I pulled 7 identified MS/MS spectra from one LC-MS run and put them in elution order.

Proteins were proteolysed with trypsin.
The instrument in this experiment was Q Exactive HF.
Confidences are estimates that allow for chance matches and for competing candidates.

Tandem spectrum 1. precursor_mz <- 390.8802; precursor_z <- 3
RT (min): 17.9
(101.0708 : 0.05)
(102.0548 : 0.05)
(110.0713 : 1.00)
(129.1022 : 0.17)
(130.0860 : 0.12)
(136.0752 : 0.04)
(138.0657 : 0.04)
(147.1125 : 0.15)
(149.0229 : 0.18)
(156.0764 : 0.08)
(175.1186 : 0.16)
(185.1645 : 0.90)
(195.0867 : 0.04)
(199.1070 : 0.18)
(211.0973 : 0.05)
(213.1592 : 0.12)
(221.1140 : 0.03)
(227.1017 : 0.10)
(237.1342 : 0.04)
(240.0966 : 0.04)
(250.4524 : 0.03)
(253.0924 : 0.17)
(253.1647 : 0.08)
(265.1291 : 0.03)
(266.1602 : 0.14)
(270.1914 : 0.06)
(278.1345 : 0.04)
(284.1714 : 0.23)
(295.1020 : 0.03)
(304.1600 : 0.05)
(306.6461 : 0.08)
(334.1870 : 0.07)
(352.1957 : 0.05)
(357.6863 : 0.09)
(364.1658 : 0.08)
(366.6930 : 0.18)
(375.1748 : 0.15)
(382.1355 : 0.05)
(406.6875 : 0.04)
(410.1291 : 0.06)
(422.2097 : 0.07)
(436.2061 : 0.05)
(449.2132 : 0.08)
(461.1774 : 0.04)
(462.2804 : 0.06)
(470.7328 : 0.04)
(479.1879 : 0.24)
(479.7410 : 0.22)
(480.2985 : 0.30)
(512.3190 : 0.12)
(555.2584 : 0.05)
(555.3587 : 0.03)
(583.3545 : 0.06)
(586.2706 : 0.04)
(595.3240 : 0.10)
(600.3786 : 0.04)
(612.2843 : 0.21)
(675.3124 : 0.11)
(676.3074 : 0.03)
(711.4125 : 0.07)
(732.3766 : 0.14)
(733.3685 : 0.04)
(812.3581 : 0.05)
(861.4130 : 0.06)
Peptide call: LVPEHDPVHK [99%]
Identified fragments:
110.0713  immonium H
185.1645  a2
480.2985  y4
479.1879  int(PEHD)
284.1714  y2
479.7410  y8++
199.1070  int(PE-CO)
366.6930  y6++
253.0924  int(HD)
129.1022  y1-H2O
147.1125  y1
732.3766  y6
266.1602  y2-H2O
213.1592  b2
130.0860  y1-NH3
675.3124  int(PEHDPV)
595.3240  y5
227.1017  int(PE)
357.6863  y6-H2O++
449.2132  int(HDPV)
422.2097  y7-H2O++
334.1870  int(PVH)
861.4130  y7
462.2804  y4-H2O
382.1355  int(EHD)
102.0548  immonium E
470.7328  y8-H2O++
237.1342  int(VH)

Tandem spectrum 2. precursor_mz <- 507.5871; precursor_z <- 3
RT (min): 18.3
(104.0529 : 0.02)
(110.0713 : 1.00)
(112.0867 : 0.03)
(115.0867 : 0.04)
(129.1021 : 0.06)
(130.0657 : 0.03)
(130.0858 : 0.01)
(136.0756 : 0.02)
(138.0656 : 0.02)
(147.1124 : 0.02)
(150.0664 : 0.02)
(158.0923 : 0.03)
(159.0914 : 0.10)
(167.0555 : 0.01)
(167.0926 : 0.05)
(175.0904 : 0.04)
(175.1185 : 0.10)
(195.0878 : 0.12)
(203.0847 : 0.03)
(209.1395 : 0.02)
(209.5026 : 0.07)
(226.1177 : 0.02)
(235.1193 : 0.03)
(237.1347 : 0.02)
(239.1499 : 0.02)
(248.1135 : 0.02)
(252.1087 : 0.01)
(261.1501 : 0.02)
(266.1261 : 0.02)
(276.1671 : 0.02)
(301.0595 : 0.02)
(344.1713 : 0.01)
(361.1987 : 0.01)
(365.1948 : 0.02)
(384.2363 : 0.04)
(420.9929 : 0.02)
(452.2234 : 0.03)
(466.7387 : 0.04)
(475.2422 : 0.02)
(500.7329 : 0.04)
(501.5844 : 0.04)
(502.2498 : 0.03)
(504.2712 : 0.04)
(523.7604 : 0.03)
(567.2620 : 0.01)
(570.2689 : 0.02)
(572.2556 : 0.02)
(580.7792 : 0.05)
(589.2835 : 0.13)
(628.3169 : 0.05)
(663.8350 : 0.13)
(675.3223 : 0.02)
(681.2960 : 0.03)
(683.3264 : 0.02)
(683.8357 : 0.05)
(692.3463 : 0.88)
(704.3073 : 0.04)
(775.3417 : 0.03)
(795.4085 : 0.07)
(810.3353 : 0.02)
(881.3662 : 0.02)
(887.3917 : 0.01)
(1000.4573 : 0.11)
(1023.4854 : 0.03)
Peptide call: HGAVRPQADNNWR [99%]
Identified fragments:
110.0713  immonium H
692.3463  y12++
663.8350  y11++
589.2835  y4
195.0878  b2
1000.4573  y8
175.1185  y1
159.0914  immonium W
580.7792  b11++
683.8357  y12-NH3++
628.3169  y10++
167.0926  a2
504.2712  b5-NH3
500.7329  y8++
384.2363  int(GAVR)
466.7387  b9++
501.5844  precursor-H2O+++
704.3073  y5
775.3417  y6
158.0923  y1-NH3
112.0867  immonium R-NH3
523.7604  b10++
226.1177  int(PQ)
570.2689  y9-NH3++
365.1948  b4
248.1135  b3-H2O
475.2422  y3
572.2556  y4-NH3
266.1261  b3
261.1501  b5++
344.1713  y2-NH3
361.1987  y2

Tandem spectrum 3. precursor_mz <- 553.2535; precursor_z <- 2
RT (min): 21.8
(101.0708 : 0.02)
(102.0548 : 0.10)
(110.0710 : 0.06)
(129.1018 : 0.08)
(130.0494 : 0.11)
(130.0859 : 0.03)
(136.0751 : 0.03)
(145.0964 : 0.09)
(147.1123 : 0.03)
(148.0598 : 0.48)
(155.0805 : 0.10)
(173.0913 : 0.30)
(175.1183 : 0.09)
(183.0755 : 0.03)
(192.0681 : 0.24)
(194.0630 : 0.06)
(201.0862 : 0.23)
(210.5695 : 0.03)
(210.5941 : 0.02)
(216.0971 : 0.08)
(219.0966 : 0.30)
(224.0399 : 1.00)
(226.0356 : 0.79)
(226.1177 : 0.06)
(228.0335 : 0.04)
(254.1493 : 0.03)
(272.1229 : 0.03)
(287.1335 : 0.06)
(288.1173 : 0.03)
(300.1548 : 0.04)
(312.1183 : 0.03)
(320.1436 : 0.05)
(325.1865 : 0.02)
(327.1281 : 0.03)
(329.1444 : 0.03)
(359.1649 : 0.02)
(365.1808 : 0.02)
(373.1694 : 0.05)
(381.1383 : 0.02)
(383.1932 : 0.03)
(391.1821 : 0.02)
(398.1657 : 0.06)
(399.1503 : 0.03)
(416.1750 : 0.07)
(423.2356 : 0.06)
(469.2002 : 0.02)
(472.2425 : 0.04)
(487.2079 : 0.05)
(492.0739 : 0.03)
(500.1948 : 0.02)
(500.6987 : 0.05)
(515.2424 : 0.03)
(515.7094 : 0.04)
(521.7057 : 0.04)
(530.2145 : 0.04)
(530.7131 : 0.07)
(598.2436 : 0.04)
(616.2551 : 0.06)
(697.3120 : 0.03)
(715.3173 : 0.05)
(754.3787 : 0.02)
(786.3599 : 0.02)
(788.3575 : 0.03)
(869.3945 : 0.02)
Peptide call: AESQAEVATAE [99%]
Identified fragments:
148.0598  y1
173.0913  a2
219.0966  y2
201.0862  b2
130.0494  y1-H2O
102.0548  immonium E
416.1750  b4
398.1657  b4-H2O
616.2551  b6
287.1335  int(SQA)
487.2079  b5
373.1694  y4-H2O
320.1436  y3
715.3173  b7
472.2425  y5-H2O
300.1548  int(AEV)
598.2436  b6-H2O
329.1444  int(QAE)
697.3120  b7-H2O
288.1173  b3
183.0755  b2-H2O
399.1503  b4-NH3
101.0708  immonium Q
469.2002  b5-H2O
869.3945  b9-H2O
786.3599  b8
391.1821  y4

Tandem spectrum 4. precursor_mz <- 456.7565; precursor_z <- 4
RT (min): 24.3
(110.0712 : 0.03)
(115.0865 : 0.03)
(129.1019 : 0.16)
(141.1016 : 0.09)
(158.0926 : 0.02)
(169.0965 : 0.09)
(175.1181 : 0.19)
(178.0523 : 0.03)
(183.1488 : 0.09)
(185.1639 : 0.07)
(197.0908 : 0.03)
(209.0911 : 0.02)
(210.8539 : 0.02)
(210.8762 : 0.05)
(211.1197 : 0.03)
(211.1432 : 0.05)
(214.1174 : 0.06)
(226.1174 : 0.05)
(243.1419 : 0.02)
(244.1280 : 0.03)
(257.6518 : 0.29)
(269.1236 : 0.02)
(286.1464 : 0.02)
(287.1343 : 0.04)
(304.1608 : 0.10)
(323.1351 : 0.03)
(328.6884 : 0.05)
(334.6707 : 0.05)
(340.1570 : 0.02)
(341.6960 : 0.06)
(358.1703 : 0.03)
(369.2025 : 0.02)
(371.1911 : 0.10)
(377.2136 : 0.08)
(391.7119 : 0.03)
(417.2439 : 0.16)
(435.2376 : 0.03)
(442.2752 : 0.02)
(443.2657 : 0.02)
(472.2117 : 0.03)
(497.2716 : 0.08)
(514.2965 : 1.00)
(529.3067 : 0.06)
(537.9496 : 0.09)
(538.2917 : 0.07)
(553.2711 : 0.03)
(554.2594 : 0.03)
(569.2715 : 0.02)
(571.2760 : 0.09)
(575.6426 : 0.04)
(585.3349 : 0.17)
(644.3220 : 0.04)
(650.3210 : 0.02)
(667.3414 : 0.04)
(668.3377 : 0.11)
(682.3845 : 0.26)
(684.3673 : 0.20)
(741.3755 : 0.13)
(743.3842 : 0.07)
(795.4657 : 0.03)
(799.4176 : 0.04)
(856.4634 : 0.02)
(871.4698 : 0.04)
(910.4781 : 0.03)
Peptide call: VIARPFVGDKPGHFQR [90%]
Identified fragments:
175.1181  y1
741.3755  y6
371.1911  y6++
537.9496  y14+++
185.1639  a2
644.3220  y5
575.6426  y15+++
435.2376  y7++
110.0712  immonium H
286.1464  y2-NH3
158.0926  y1-NH3

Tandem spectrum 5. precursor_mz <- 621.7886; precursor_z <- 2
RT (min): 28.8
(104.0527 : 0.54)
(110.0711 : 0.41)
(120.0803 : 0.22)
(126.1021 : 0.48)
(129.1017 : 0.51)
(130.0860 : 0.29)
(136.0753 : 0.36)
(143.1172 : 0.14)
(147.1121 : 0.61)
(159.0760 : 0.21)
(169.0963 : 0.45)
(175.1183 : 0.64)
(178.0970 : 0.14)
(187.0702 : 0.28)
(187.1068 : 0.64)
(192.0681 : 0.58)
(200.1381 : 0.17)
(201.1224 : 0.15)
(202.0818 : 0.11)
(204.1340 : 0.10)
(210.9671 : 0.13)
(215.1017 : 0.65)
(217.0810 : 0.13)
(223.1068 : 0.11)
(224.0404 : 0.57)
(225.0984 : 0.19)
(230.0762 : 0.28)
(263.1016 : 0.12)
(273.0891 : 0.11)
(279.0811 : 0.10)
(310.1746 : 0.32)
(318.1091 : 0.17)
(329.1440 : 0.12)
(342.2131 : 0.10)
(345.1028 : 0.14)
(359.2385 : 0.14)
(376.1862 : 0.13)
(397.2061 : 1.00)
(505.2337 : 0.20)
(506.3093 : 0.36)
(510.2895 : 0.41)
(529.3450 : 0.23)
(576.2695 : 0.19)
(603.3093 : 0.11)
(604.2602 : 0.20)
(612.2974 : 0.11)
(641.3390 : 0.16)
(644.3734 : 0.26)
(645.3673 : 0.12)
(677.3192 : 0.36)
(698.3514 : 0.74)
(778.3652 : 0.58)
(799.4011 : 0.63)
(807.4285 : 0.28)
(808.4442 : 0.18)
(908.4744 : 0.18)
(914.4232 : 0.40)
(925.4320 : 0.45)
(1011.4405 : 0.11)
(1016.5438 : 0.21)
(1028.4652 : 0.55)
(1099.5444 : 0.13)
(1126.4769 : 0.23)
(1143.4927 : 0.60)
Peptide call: VDNDTGMISYK [99%]
Identified fragments:
397.2061  y3
698.3514  y6
215.1017  b2
187.1068  a2
799.4011  y7
147.1121  y1
1143.4927  y10
1028.4652  y9
104.0527  immonium M
129.1017  y1-H2O
510.2895  y4
914.4232  y8
136.0753  immonium Y
310.1746  y2
130.0860  y1-NH3
230.0762  int(DN)
1126.4769  y10-NH3
159.0760  int(TG)
201.1224  int(IS)
345.1028  int(DND)
217.0810  int(DT)
329.1440  b3
1011.4405  y9-NH3
202.0818  int(DN-CO)

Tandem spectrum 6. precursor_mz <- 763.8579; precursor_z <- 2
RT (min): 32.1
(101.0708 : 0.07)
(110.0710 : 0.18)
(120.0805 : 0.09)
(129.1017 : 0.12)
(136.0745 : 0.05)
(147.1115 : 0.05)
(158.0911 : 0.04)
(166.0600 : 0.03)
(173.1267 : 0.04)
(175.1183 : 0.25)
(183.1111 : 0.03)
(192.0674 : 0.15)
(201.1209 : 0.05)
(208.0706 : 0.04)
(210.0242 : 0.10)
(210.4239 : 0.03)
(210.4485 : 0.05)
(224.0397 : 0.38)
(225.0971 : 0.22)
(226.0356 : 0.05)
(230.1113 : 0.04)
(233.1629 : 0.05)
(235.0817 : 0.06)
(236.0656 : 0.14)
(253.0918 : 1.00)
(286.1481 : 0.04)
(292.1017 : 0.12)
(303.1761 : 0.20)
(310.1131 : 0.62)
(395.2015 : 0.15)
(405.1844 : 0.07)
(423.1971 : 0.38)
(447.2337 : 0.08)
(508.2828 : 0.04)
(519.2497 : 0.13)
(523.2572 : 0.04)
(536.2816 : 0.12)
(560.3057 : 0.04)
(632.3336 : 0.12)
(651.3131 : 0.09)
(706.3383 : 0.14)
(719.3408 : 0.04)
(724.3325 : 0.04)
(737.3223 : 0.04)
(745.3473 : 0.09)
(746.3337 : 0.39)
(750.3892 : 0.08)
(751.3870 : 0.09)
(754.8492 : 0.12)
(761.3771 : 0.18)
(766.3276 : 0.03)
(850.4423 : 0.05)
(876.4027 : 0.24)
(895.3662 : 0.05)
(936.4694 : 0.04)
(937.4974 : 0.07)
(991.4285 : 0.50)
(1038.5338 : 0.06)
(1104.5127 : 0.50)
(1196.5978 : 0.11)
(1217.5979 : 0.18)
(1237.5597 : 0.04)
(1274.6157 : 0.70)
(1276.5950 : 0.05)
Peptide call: DHGLIDDEISEQR [99%]
Identified fragments:
253.0918  b2
1274.6157  y11
310.1131  b3
991.4285  y8
1104.5127  y9
423.1971  b4
175.1183  y1
876.4027  y7
225.0971  a2
303.1761  y2
761.3771  y6
1217.5979  y10
110.0710  immonium H
395.2015  a4
706.3383  y12++
519.2497  y4
292.1017  b3-H2O
754.8492  precursor-H2O++
536.2816  b5
632.3336  y5
651.3131  b6
101.0708  immonium Q
405.1844  b4-H2O
235.0817  b2-H2O
201.1209  int(IS)
173.1267  int(IS-CO)
286.1481  y2-NH3
158.0911  y1-NH3
508.2828  a5
183.1111  int(IS-H2O)
766.3276  b7

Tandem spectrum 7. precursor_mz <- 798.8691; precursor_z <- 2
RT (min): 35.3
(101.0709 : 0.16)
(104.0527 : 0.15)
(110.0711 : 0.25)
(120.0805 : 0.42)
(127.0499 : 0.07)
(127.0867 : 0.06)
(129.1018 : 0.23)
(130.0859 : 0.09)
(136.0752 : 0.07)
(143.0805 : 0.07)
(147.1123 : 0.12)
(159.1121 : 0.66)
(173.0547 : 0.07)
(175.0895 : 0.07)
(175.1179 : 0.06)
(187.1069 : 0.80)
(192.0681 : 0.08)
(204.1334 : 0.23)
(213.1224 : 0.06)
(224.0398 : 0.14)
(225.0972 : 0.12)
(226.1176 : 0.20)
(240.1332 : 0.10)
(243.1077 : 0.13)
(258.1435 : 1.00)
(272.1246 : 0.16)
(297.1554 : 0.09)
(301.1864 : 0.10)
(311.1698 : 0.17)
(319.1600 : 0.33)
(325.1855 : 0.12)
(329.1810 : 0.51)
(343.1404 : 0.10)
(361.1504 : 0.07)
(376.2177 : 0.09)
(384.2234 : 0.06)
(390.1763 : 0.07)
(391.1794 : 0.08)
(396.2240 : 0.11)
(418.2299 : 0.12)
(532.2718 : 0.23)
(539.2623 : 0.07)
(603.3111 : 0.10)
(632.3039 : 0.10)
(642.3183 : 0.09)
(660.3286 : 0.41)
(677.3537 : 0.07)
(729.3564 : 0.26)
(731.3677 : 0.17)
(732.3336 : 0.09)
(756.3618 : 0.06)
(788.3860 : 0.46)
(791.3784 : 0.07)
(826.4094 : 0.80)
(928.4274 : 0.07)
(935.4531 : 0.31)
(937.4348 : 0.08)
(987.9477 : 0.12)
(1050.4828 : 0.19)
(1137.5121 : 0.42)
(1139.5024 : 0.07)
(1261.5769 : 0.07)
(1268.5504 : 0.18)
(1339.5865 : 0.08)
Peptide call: SVAAMSDFGAGANVDGK [99%]
Identified fragments:
258.1435  b3
187.1069  b2
159.1121  a2
329.1810  b4
788.3860  y9
120.0805  immonium F
1137.5121  y12
660.3286  y7
319.1600  y3
935.4531  y10
532.2718  y5
129.1018  y1-H2O
204.1334  y2
1050.4828  y11
1268.5504  y13
731.3677  y8
311.1698  b4-H2O
272.1246  int(VDG)
104.0527  immonium M
243.1077  int(GAN)
147.1123  y1
418.2299  y4
301.1864  a4
603.3111  y6
240.1332  b3-H2O
642.3183  y7-H2O
130.0859  y1-NH3
1339.5865  y14
143.0805  int(AA)
361.1504  int(AAMS)
173.0547  int(DG)